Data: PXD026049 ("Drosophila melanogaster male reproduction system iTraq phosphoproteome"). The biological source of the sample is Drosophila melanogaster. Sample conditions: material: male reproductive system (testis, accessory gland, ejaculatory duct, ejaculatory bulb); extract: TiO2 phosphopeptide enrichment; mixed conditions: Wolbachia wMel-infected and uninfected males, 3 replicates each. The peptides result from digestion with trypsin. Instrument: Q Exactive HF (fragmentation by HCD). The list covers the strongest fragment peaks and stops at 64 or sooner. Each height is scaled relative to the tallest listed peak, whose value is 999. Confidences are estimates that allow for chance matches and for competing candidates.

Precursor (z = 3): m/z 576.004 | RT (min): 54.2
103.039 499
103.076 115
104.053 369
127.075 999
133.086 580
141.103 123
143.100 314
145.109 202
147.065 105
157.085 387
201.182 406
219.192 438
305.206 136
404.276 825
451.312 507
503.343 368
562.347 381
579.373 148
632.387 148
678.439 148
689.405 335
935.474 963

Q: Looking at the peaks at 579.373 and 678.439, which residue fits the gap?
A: The gap amounts to 99.066; the matching residue is valine (V) at residue mass 99.068.

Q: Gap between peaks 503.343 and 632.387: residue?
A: It works out to 129.044, which fits glutamate (E) (residue mass 129.043).

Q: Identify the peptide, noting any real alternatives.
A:
1. [+304.2054]-VVEGMDIVQK[+304.2054]	99%

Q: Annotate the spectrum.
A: M immonium 104.053 | b1 404.276 | y1 451.312 | b2 503.343 | y2-NH3 562.347 | y2 579.373 | b3 632.387 | y3 678.439 | b4 689.405 | b6 935.474

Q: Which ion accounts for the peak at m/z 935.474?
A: The identity of the m/z 935.474 peak is b6: the first 6 residues (VVEGMD), charge 1+.

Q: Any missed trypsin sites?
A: The peptide contains none.